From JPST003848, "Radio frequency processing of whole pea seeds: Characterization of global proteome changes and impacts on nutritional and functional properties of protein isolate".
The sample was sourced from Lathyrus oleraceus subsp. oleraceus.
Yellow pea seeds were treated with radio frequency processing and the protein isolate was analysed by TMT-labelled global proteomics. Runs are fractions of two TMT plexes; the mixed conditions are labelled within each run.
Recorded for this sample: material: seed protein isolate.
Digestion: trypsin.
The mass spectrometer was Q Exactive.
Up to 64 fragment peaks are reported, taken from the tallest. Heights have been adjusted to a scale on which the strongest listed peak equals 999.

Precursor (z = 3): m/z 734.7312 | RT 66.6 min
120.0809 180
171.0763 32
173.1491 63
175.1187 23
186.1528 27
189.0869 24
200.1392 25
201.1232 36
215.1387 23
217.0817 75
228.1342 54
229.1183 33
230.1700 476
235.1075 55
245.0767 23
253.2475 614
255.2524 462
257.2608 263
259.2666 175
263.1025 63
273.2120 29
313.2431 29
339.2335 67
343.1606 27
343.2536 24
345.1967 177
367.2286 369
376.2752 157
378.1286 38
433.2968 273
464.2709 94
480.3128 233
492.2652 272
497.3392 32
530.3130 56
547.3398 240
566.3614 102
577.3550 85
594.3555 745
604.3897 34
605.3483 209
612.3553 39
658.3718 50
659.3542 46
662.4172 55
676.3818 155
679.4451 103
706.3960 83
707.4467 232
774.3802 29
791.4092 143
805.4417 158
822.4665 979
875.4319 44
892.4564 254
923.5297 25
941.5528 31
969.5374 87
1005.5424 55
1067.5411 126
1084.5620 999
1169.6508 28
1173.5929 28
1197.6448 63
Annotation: {"immonium F": 120.08, "internal TD-CO": 189.09, "internal LN-CO": 200.14, "internal LD-CO": 201.12, "internal IT": 215.14, "internal TD": 217.08, "internal LN": 228.13, "internal LD": 229.12, "intact tag": 230.17, "internal DF-CO": 235.11, "internal DE": 245.08, "internal DF": 263.10, "a1": 339.23, "internal NLD": 343.16, "b1": 367.23, "y1": 376.28, "internal DFD": 378.13, "y2": 433.30, "b2": 480.31, "y3-NH3": 530.31, "y3": 547.34, "a3": 566.36, "b3": 594.36, "y4-H2O": 658.37, "y4-NH3": 659.35, "y4": 676.38, "a4": 679.45, "b10^2": 706.40, "b4": 707.45, "y5-NH3": 774.38, "y5": 791.41, "b5-NH3": 805.44, "b5": 822.47, "y6-NH3": 875.43, "y6": 892.46, "b6": 969.54, "y7": 1005.54, "b7-NH3": 1067.54, "b7": 1084.56, "a8": 1169.65, "b8": 1197.64}
Call: [+229.1629]-HLNLDFDLITDENGK[+229.1629], 0.99
Mods: a TMT 6/10/11-plex tag on the N-terminus and a TMT 6/10/11-plex tag on K15
Monoisotopic mass: 2201.1734 Da
Error: -0.7 ppm
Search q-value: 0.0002